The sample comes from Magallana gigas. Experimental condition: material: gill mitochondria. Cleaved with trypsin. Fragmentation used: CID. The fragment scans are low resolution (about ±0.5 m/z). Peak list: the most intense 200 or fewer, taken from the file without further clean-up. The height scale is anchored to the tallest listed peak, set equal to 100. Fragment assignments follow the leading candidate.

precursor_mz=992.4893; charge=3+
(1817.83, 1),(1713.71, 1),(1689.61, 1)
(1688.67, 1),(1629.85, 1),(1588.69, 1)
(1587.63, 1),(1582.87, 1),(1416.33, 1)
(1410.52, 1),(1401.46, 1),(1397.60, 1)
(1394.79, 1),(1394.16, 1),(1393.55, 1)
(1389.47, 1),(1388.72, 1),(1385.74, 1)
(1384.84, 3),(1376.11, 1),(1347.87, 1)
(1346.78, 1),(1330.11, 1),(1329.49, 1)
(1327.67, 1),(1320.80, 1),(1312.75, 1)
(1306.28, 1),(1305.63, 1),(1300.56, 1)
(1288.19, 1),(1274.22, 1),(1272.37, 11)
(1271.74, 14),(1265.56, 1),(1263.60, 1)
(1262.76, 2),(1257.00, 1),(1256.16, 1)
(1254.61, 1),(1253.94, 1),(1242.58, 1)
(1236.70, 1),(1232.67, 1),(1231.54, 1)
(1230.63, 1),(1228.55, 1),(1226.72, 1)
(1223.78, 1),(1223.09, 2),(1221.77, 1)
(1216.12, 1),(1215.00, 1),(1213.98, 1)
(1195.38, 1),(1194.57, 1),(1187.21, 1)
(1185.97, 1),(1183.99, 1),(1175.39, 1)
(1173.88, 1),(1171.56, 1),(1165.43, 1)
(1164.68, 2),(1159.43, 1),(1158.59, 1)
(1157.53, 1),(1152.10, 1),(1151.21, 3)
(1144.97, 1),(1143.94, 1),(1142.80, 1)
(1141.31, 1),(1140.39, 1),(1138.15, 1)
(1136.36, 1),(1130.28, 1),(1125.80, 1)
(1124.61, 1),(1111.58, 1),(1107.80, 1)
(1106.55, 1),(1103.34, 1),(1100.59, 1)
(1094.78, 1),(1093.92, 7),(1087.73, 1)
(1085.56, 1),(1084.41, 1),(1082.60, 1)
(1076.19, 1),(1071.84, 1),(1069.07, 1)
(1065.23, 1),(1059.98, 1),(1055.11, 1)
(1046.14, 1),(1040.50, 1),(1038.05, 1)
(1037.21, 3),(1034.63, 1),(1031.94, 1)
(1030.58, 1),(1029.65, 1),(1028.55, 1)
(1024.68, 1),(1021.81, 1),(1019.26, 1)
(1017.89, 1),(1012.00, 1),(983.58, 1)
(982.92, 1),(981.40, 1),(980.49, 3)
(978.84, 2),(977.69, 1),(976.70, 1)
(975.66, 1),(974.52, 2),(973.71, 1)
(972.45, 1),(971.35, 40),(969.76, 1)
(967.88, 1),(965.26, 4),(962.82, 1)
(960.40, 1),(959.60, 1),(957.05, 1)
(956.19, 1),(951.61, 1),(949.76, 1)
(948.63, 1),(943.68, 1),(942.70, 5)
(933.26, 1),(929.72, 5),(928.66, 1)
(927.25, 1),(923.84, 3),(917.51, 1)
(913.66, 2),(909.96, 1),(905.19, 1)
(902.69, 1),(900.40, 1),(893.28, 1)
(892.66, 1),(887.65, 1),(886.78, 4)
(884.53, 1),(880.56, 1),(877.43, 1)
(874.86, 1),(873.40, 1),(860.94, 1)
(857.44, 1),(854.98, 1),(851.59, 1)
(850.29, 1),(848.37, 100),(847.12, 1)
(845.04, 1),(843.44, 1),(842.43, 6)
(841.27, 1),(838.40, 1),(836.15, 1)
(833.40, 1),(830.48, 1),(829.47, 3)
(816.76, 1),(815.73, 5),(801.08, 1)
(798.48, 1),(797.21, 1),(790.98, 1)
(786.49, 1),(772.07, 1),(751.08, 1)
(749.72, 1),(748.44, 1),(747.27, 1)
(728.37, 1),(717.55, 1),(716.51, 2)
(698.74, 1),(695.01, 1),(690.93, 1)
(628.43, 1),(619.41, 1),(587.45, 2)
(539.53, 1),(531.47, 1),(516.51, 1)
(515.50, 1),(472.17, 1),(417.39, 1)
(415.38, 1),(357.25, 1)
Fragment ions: 587.45 y5+, 716.51 y6+ +E, 829.47 y7+ +L, 942.70 y8+ +I, 815.73 y14++, 1037.21 y18++, 1093.92 y19++ +L, 1151.21 y20++ +D, 848.37 y23+++ +PGS, 886.78 y24+++ +D, 1384.84 y25-H2O++, 965.26 b17-H2O++, 717.55 y6+ M+1, 830.48 y7+ M+1, 943.68 y8+ M+1
Possible identities:
1. [+42.0106]-M[+15.9949]EDPGSDLSQLDKLTEESILEAVKNR (confidence 0.99)
Mods: acetylation on the N-terminus and oxidation on M1 | Elemental formula: C124H207N33O49S | Backbone bonds with an ion: 10 of 25 | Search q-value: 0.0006 | Measured neutral mass: 2974.446 Da | Residues whose order the peaks leave open: M1-E2, P4-S6, S9-D12, K13-S18, A22-R26